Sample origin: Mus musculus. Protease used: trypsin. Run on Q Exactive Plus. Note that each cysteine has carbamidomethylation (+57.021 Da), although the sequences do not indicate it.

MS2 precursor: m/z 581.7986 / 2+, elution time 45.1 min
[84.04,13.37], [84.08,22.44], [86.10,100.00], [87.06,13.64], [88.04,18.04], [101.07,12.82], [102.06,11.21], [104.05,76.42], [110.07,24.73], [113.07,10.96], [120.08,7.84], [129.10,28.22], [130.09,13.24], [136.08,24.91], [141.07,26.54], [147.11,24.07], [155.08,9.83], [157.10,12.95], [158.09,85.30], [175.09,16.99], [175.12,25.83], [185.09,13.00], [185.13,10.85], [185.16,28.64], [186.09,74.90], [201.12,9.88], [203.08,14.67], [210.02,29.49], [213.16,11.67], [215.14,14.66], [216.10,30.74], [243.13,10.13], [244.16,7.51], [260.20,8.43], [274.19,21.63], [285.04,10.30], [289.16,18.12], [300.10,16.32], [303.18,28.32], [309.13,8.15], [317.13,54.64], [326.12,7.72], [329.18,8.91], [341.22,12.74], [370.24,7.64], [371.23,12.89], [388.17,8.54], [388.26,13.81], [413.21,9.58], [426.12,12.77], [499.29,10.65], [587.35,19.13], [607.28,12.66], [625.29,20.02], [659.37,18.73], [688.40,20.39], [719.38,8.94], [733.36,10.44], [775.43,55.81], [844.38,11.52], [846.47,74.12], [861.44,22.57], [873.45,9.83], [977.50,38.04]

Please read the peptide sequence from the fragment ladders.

For precursor m/z 581.7986 and charge 2+: neutral mass 1161.583 Da.

Series: y; read from: C-terminus; start: water plus a proton (19.018):
y1 147.11: +128.09 = K
y2 260.20: +113.09 = L/I
y3 388.26: +128.06 = Q
y5 587.35: +199.09 = a gap, perhaps A + Q
y6 688.40: +101.05 = T
y7 775.43: +87.03 = S
y8 846.47: +71.04 = A
y9 977.50: +131.03 = M
Gap from the last y ion to MH+: 185.09 = a gap, perhaps A + N, or G + Q

Here is the b series, read from the N-terminus and starting from a proton (1.007):
b2 186.09: +185.08 = a gap, perhaps A + N, or G + Q
b3 317.13: +131.04 = M
b4 388.17: +71.04 = A

Putting the steps together: {185.08}MAST{199.09}QLK. This is not a full sequence. Each L may be isoleucine.

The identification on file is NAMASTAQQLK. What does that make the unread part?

185.08 Da is NA, whose residues add up to 185.080.
199.09 Da is AQ, whose residues add up to 199.096.
The whole peptide comes to 1161.581 Da, against 1161.583 measured.

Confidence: confident
Annotated peaks:
* 147.11 = y1
* 260.20 = y2
* 388.26 = y3
* 587.35 = y5
* 688.40 = y6
* 775.43 = y7
* 846.47 = y8
* 977.50 = y9
* 186.09 = b2
* 317.13 = b3
* 388.17 = b4
* 129.10 = y1-H2O
* 130.09 = y1-NH3
* 370.24 = y3-H2O
* 371.23 = y3-NH3
* 499.29 = y4-NH3
* 300.10 = b3-NH3
* 87.06 = a1
* 158.09 = a2
* 175.09 = AM-CO internal
* 203.08 = AM internal
* 84.04 = imm. Q-NH3
* 84.08 = imm. K-NH3
* 86.10 = imm. L/I
* 101.07 = imm. Q
* 104.05 = imm. M